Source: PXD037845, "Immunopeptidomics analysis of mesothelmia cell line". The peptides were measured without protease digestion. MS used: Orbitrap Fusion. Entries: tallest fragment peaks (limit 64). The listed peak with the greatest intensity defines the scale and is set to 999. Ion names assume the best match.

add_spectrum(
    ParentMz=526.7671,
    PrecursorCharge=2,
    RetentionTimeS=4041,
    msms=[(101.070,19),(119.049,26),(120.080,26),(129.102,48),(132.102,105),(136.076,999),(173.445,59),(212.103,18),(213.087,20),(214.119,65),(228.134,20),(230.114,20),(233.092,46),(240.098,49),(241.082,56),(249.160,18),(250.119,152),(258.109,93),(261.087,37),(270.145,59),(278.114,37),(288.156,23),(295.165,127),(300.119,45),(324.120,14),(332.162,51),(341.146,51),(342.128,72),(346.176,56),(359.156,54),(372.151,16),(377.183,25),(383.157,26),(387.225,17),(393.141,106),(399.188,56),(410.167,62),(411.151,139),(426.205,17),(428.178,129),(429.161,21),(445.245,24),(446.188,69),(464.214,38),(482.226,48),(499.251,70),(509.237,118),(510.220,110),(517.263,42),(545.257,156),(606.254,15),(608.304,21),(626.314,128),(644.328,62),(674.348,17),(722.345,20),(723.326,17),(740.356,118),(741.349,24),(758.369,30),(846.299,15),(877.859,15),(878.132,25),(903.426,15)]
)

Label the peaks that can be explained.
y1: 132.10
y2: 295.17
b2: 258.11
b3: 359.16
b4: 446.19
b5: 545.26
b6: 644.33
b7: 758.37
b2-H2O: 240.10
b2-NH3: 241.08
b3-H2O: 341.15
b3-NH3: 342.13
b4-H2O: 428.18
b4-NH3: 429.16
b6-H2O: 626.31
b7-H2O: 740.36
b7-NH3: 741.35
b8-H2O: 903.43
a1: 101.07
a2: 230.11
a5: 517.26
int(VN): 214.12
int(NY-CO): 250.12
int(TSV-H2O): 270.15
int(NY): 278.11
int(TSV): 288.16
int(VNY): 377.18
int(TSVV): 387.23
imm Y: 136.08

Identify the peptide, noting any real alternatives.
QETSVVNYI
P(correct): 99%
Competing matches: none close

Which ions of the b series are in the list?
b2, b3, b4, b5, b6 and b7.

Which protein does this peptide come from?
Proton-activated chloride channel (PACC1, Q9H813), residues 260 to 268.

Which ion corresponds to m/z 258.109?
m/z 258.109, ion b2, the first 2 residues (QE), charge 1+.

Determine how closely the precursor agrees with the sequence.
Error +1.0 ppm vs. calculated m/z 526.7666.